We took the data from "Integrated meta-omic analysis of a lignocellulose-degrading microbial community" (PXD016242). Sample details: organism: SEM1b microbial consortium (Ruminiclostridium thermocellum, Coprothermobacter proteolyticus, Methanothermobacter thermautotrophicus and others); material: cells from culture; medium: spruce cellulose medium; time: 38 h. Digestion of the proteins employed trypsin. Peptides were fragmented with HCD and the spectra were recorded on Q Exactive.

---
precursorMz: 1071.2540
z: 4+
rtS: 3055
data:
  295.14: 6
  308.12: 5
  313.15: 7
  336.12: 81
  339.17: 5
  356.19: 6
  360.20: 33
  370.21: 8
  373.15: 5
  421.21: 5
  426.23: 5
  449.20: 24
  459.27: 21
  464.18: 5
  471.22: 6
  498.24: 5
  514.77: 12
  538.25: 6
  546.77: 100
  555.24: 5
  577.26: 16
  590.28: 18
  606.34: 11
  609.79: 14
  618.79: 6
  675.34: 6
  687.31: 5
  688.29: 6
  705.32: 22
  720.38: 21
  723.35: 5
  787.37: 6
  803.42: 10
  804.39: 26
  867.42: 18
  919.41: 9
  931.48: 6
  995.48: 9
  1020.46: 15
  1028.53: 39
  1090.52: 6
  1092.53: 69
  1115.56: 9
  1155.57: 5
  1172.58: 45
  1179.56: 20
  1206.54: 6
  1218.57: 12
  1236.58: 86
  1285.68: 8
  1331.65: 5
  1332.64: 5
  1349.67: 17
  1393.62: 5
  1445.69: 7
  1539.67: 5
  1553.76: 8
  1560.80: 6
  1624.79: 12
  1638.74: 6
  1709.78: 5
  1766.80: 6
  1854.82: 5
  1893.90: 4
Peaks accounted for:
- y3, 360.20
- y4, 459.27
- y5, 606.34
- y6, 720.38
- y7, 867.42
- y8, 995.48
- y8²⁺, 498.24
- y9, 1092.53
- y9²⁺, 546.77
- y10, 1179.56
- y10²⁺, 590.28
- y11, 1236.58
- y11²⁺, 618.79
- y12, 1349.67
- y12²⁺, 675.34
- y14, 1553.76
- y15, 1624.79
- b3, 336.12
- b4, 449.20
- b5, 577.26
- b6, 705.32
- b7, 804.39
- b8, 919.41
- b9, 1020.46
- b11, 1218.57
- b13, 1445.69
- b16, 1893.90
- b20²⁺, 1206.54
- b24²⁺, 1393.62
- y7-CH4SO, 803.42
- y8-CH4SO, 931.48
- y9-CH4SO, 1028.53
- y9-CH4SO²⁺, 514.77
- y9-NH3²⁺, 538.25
- y10-CH4SO, 1115.56
- y11-CH4SO, 1172.58
- y11-H2O²⁺, 609.79
- y12-H2O, 1331.65
- y12-NH3, 1332.64
- y15-CH4SO, 1560.80
- b6-H2O, 687.31
- b6-NH3, 688.29
- b7-NH3, 787.37
- a3, 308.12
- a4, 421.21
- internal-PTN-H2O, 295.14
- internal-PTN, 313.15
- internal-QQV, 356.19
- internal-IQQ, 370.21
- internal-PQM(ox), 373.15
- internal-PTNL, 426.23
- internal-QQVD, 471.22
Best match: DGYIQQVDTPTNLYERPC(cam)NM(ox)FVAGFIGSPQM(ox)NFVNAR
Reliability: firm
PTMs: carbamidomethylation on C18, oxidation on M20 and oxidation on M31
Calculated monoisotopic mass: 4280.9718 Da
Mass error: +3.5 ppm
Matched intensity: 93%
Organism: Acetivibrio thermocellus